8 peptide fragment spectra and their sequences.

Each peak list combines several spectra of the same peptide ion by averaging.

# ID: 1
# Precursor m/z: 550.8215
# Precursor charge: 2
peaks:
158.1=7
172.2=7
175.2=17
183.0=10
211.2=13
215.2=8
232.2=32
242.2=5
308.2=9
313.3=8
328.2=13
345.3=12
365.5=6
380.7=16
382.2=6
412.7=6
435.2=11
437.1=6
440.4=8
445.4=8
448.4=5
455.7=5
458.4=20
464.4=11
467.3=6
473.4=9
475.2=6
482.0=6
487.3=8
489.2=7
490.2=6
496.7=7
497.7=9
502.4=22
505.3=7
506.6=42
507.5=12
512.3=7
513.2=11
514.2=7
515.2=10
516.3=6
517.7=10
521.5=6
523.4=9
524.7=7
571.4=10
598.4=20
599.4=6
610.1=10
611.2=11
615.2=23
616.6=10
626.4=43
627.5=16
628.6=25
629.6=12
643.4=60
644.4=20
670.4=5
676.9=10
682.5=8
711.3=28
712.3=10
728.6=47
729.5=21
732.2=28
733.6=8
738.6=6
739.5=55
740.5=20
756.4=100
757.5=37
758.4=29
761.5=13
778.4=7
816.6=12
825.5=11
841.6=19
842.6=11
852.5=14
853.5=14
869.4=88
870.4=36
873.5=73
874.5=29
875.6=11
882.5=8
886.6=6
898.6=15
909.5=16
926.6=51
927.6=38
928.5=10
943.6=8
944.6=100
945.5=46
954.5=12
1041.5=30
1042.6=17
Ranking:
- RAGGMGLILGR, 99%
Backbone bonds with an ion: 9 of 10; Order not fixed by the main ion series: G4-M5
Fragment matches: 944.6 [y10+] | 756.4 [b8+] | 873.5 [y9+] | 643.4 [b7+] | 926.6 [b10+] | 945.5 [y10+ M+1] | 626.4 [b7-NH3+] | 927.6 [b10+ M+1] | 757.5 [b8+ M+1] | 232.2 [y2+] | 874.5 [y9+ M+1] | 628.6 [y6+] | 644.4 [b7+ M+1] | 458.4 [y4+] | 841.6 [a9+] | 175.2 [y1+] | 627.5 [b7-NH3+ M+1] | 898.6 [a10+] | 852.5 [b9-NH3+] | 211.2 [b2-NH3+] | 816.6 [y8+] | 345.3 [y3+] | 629.6 [y6+ M+1] | 571.4 [y5+] | 215.2 [y2-NH3+] | 440.4 [y4-H2O+] | 158.1 [y1-NH3+] | 512.3 [b6-H2O+] | 738.6 [b8-H2O+]

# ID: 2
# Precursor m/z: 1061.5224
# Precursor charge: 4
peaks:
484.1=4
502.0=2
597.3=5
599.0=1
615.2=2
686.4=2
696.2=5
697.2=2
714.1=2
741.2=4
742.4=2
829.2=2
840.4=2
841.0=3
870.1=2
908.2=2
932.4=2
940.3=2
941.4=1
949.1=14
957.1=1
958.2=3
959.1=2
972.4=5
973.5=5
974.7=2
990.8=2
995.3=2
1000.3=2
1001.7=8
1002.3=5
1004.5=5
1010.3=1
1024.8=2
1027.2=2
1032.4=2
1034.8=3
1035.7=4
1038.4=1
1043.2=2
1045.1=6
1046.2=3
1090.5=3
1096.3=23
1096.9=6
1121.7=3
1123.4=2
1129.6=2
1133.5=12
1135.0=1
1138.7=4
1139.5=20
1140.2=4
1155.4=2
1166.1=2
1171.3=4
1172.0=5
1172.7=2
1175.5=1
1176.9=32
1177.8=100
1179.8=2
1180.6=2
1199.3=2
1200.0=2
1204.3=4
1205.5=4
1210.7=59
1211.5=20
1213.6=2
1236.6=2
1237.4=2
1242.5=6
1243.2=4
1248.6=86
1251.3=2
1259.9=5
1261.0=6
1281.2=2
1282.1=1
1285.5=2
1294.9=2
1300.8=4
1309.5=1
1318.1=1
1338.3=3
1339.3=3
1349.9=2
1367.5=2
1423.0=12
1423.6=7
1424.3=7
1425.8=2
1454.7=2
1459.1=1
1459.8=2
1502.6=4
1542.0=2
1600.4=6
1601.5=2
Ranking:
- TEDGVLVDESPVSAPLDYLHGHGSLISGLETALEGHEVGDK, 98%
Backbone bonds with an ion: 5 of 40; Order not fixed by the main ion series: T1-L6, V7-E9, S10-V12, S13-A14, P15-G28, L29-K41
Fragment matches: 1210.7 [y35+++] | 1096.3 [y32+++] | 949.1 [y27+++] | 1423.0 [y27++] | 1001.7 [y29+++] | 1423.6 [b28++] | 597.3 [b6-H2O+] | 615.2 [b6+]

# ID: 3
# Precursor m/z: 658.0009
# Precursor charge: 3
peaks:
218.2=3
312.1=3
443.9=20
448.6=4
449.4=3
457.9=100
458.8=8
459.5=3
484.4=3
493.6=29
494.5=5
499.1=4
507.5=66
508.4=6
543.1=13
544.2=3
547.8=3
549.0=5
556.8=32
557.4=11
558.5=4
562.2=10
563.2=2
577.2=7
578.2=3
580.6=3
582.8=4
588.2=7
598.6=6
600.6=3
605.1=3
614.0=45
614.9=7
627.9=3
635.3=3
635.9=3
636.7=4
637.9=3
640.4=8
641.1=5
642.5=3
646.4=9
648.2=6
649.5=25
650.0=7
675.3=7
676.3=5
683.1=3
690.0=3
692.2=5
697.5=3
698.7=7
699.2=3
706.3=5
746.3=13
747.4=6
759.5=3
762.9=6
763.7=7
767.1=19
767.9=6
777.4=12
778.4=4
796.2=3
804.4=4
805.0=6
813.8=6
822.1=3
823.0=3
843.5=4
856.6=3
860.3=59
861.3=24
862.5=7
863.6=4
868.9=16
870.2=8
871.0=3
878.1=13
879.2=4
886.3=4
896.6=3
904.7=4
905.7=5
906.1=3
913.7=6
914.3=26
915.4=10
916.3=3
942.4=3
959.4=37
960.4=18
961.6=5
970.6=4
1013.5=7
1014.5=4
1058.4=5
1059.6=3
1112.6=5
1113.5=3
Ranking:
- Q[-17.0265]VTQHAEHVVNALNTEAK, 99%
Backbone bonds with an ion: 12 of 17; Order not fixed by the main ion series: Q1-T3, N14-E16, A17-K18
Fragment matches: 457.9 [b8++] | 507.5 [b9++] | 860.3 [y8+] | 614.0 [b11++] | 959.4 [y9+] | 556.8 [b10++] | 914.3 [b8+] | 649.5 [b12++] | 861.3 [y8+ M+1] | 767.1 [y14++] | 960.4 [y9+ M+1] | 868.9 [b16-H2O++] | 746.3 [y7+] | 878.1 [b16++] | 777.4 [b7+] | 915.4 [b8+ M+1] | 562.2 [y5+] | 577.2 [b5+] | 675.3 [y6+] | 747.4 [y7+ M+1] | 648.2 [b6+] | 1058.4 [y10+] | 778.4 [b7+ M+1] | 1059.6 [y10+ M+1] | 578.2 [b5+ M+1] | 312.1 [b3+] | 563.2 [y5+ M+1]

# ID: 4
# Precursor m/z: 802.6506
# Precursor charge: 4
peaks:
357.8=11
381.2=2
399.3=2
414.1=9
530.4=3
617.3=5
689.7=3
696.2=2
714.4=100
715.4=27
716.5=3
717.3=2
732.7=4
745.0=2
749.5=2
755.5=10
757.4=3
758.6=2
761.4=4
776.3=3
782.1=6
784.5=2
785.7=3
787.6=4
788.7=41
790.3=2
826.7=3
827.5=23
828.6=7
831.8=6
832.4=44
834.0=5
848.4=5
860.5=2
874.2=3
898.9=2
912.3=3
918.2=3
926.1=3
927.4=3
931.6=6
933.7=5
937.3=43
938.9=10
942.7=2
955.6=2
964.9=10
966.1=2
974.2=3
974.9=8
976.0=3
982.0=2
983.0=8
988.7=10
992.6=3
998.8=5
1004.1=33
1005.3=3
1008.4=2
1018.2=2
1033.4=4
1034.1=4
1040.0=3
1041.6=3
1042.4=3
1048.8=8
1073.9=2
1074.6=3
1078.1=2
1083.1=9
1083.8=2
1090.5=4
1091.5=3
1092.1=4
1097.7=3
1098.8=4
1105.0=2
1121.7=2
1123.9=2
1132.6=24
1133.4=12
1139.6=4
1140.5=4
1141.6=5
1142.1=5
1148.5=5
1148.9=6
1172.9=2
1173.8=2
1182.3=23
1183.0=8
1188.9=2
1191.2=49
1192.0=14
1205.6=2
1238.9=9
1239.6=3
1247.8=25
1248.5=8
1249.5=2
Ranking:
- VVSLPSTDIFDAQDEEYRESVLPSNVAAR, 99%
Backbone bonds with an ion: 6 of 28; Order not fixed by the main ion series: S3-L4, P5-V21, N25-R29
Fragment matches: 714.4 [y7+] | 1191.2 [b21++] | 937.3 [y25+++] | 1004.1 [y27+++] | 715.4 [y7+ M+1] | 1247.8 [b22++] | 1132.6 [b20-H2O++] | 1182.3 [b21-H2O++] | 827.5 [y8+] | 357.8 [y7++] | 414.1 [y8++] | 828.6 [y8+ M+1] | 617.3 [y6+] | 530.4 [y5+]

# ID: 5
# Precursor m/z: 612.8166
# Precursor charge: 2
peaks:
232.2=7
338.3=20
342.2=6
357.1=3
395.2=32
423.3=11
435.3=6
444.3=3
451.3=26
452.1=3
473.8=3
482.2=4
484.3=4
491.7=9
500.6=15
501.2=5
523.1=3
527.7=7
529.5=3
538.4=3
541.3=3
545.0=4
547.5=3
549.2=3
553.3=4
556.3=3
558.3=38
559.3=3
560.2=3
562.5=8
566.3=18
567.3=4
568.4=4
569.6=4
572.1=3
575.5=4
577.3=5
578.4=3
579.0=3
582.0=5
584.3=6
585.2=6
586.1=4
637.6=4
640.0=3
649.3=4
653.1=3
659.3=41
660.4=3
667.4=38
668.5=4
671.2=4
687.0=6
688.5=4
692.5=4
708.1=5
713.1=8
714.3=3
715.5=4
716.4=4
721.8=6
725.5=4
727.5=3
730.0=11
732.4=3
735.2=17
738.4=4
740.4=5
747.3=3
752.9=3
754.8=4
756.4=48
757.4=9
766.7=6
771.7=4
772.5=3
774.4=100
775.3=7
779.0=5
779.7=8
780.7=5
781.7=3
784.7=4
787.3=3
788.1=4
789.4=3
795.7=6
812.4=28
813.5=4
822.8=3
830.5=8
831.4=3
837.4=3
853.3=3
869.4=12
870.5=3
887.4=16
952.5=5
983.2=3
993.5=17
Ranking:
- Q[-17.0265]ILLDTYYGR, 99%
Backbone bonds with an ion: 6 of 9; Order not fixed by the main ion series: Q1-L3, G9-R10
Fragment matches: 774.4 [y6+] | 659.3 [y5+] | 667.4 [b6+] | 558.3 [y4+] | 395.2 [y3+] | 812.4 [b7-H2O+] | 451.3 [b4+] | 338.3 [b3+] | 566.3 [b5+] | 993.5 [b8+] | 887.4 [y7+] | 869.4 [y7-H2O+] | 423.3 [a4+] | 830.5 [b7+] | 775.3 [y6+ M+1] | 232.2 [y2+] | 567.3 [b5+ M+1] | 668.5 [b6+ M+1] | 559.3 [y4+ M+1] | 660.4 [y5+ M+1] | 831.4 [b7+ M+1] | 452.1 [b4+ M+1] | 541.3 [y4-NH3+]

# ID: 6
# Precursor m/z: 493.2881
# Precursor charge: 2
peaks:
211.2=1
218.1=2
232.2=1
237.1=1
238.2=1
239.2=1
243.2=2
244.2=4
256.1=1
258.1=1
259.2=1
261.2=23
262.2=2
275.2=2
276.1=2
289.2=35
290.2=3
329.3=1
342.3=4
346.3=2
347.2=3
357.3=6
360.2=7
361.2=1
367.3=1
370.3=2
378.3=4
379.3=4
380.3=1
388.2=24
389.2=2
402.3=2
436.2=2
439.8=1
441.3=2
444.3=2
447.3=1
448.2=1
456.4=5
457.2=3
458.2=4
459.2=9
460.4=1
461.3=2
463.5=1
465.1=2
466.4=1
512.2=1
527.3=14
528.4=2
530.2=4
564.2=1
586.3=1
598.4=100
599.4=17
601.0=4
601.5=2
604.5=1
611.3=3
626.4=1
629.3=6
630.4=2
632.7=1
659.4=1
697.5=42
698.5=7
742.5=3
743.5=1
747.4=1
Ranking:
- RIWAAVGGR, 98%
Backbone bonds with an ion: 4 of 8; Order not fixed by the main ion series: R1-W3, G7-R9
Fragment matches: 598.4 [b5+] | 697.5 [b6+] | 289.2 [y3+] | 388.2 [y4+] | 599.4 [b5+ M+1] | 527.3 [b4+] | 459.2 [y5+] | 698.5 [b6+ M+1] | 456.4 [b3+] | 530.2 [y6+] | 389.2 [y4+ M+1] | 528.4 [b4+ M+1] | 460.4 [y5+ M+1]

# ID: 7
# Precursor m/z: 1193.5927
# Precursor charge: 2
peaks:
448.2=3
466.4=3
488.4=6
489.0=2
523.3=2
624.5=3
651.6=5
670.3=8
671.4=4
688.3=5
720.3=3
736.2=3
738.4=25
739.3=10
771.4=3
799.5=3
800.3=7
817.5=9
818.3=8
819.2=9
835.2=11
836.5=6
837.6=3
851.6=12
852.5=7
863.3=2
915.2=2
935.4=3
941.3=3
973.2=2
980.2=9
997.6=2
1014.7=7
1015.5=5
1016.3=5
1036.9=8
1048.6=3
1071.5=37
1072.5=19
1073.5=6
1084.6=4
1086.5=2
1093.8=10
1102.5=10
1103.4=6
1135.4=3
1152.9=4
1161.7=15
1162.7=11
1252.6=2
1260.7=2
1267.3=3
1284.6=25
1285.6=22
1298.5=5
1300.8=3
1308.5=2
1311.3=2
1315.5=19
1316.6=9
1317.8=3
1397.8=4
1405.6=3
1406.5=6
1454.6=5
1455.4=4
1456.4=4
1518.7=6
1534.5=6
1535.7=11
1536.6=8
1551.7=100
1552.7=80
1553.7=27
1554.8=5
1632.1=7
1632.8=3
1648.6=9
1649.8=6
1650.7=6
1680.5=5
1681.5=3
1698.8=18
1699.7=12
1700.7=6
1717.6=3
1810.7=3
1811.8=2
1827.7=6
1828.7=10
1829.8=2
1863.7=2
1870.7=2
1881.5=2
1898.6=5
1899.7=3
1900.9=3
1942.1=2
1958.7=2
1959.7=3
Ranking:
- SINLMEM[+15.9949]PGLNVGYLSYNVQK, 99%
Backbone bonds with an ion: 13 of 20; Order not fixed by the main ion series: S1-I2, N11-V12, G13-Y14, S16-Y17, N18-K21
Fragment matches: 1551.7 [y14+] | 1552.7 [y14+ M+1] | 1071.5 [y9+] | 1284.6 [y11+] | 738.4 [y6+] | 1285.6 [y11+ M+1] | 1072.5 [y9+ M+1] | 1315.5 [b12+] | 1698.8 [y15+] | 851.6 [y7+] | 1699.7 [y15+ M+1] | 1535.7 [b14+] | 835.2 [b7+] | 739.3 [y6+ M+1] | 1093.8 [y19++] | 1102.5 [b10+] | 980.2 [y17++] | 1316.6 [b12+ M+1] | 817.5 [b7-H2O+] | 1648.6 [b15+] | 1036.9 [y18++] | 670.3 [b6-H2O+] | 1536.6 [b14+ M+1] | 852.5 [y7+ M+1] | 488.4 [y4+] | 1103.4 [b10+ M+1] | 1518.7 [b14-NH3+] | 1827.7 [y16+] | 688.3 [b6+] | 1454.6 [y13+] | 1298.5 [b12-NH3+] | 1397.8 [y12+] | 1455.4 [y13+ M+1] | 720.3 [y6-H2O+] | 915.2 [b8-NH3+]

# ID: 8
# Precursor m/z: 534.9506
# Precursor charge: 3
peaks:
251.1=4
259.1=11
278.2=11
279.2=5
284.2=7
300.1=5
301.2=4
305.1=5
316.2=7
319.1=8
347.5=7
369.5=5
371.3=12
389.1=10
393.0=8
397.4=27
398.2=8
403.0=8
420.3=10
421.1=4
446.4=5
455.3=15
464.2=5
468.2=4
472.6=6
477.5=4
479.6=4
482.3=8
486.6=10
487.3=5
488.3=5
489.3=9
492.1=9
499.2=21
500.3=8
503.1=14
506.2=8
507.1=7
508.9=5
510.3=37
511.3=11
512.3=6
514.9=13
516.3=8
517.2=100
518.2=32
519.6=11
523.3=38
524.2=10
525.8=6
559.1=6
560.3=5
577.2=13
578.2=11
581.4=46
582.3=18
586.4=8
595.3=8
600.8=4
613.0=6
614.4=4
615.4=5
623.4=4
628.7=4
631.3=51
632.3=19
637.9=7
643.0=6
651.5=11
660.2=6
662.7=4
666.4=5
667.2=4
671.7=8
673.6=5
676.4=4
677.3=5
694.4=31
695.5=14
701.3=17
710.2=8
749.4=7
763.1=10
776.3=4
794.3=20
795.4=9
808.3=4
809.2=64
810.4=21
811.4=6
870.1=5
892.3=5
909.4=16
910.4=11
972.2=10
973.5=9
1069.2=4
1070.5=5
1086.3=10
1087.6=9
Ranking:
- SPVLLALDYNPTGDK, 99%
Backbone bonds with an ion: 10 of 14; Order not fixed by the main ion series: S1-P2, G13-K15
Fragment matches: 517.2 [y5+] | 631.3 [y6+] | 581.4 [b6+] | 510.3 [b5+] | 518.2 [y5+ M+1] | 694.4 [b7+] | 499.2 [y5-H2O+] | 794.3 [y7+] | 632.3 [y6+ M+1] | 582.3 [b6+ M+1] | 909.4 [y8+] | 455.3 [y8++] | 695.5 [b7+ M+1] | 651.5 [y12-H2O++] | 910.4 [y8+ M+1] | 259.1 [y5++] | 511.3 [b5+ M+1] | 420.3 [y4+] | 795.4 [y7+ M+1] | 710.2 [y13++] | 319.1 [y3+] | 284.2 [b3+] | 676.4 [b7-H2O+] | 421.1 [y4+ M+1]

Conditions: Sample from Escherichia coli. Note that fragmentation was by CID. Low-resolution MS/MS; allow 0.5 m/z on fragment masses.